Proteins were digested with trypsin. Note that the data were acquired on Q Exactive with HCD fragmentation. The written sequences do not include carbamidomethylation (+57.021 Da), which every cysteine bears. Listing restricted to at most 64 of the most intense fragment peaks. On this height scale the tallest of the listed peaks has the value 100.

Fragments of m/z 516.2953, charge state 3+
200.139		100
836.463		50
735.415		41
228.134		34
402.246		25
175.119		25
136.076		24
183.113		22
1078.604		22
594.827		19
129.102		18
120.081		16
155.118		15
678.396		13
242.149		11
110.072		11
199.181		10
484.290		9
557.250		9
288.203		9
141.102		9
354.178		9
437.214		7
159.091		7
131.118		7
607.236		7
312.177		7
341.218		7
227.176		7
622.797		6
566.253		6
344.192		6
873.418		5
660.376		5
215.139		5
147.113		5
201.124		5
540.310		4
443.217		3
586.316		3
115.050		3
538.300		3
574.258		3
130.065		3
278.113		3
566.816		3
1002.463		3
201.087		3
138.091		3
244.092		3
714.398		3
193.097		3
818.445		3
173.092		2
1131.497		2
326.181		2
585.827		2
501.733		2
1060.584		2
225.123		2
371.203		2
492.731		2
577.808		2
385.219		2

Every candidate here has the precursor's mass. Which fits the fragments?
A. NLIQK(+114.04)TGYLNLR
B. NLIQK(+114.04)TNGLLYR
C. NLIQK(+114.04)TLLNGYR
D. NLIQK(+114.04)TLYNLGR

A; NLIQK(+114.04)TGYLNLR. Matches among the b and y ions: 10 for A, 7 for B, 7 for C and 7 for D.

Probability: 0.99
Fragment assignments: 175.119 is y1, 288.203 is y2, 402.246 is y3, 678.396 is y5, 735.415 is y6, 836.463 is y7, 1078.604 is y8, 660.376 is y10^2, 228.134 is b2, 341.218 is b3, 385.219 is y3-17, 818.445 is y7-18, 1060.584 is y8-18, 594.827 is y9-18^2, 200.139 is a2, 199.181 is internal LI-28, 227.176 is internal LI, 242.149 is internal IQ, 326.181 is internal K(+114.04)T-18, 344.192 is internal K(+114.04)T, 371.203 is internal QK(+114.04), 484.290 is internal IQK(+114.04), 136.076 is immonium Y